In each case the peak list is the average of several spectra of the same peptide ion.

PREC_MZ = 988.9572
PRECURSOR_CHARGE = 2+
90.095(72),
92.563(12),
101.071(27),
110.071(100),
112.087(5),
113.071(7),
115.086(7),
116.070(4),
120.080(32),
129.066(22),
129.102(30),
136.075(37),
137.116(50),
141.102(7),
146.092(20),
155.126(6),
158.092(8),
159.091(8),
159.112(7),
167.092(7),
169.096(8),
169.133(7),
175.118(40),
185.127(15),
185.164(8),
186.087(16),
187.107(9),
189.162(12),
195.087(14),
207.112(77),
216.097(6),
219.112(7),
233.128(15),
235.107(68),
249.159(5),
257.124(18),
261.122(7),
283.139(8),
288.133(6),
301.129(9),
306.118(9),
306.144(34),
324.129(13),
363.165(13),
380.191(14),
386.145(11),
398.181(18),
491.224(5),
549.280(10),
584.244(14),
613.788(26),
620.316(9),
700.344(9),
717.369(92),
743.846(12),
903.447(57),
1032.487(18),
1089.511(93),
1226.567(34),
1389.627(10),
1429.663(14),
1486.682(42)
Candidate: SFAGQPYHGEWPAGTCIR (secure, 99%)
Calculated mass: 1975.8999 Da
Intensity explained: 77%
Cleavages seen: 13 of 17
Protein match: Molybdopterin molybdenumtransferase (moeA, P12281)
Position in protein: 80-97
Fragment assignments:
175.118,y1+
549.280,y5+
620.316,y6+
717.369,y7+
903.447,y8+
1032.487,y9+
1089.511,y10+
1226.567,y11+
613.788,y11++
1389.627,y12+
1486.682,y13+
743.846,y13++
235.107,b2+
306.144,b3+
363.165,b4+
491.224,b5+
158.092,y1-NH3+
700.344,y7-NH3+
288.133,b3-H2O+
207.112,a2+
129.066,int(AG)
141.102,int(PA-CO)
167.092,int(HG-CO)
169.096,int(PA)
186.087,int(GQ)
195.087,int(HG)
219.112,int(FA)
233.128,int(PY-CO)
257.124,int(AGQ)
261.122,int(PY)
283.139,int(GQP)
301.129,int(YH)
306.118,int(HGE-H2O)
324.129,int(HGE)
398.181,int(PYH)
584.244,int(PYHGE)
101.071,Q immonium
110.071,H immonium
112.087,R-NH3 immonium
120.080,F immonium
136.075,Y immonium
159.091,W immonium

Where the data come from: This sample is of Escherichia coli origin. The peptide ions were fragmented by HCD.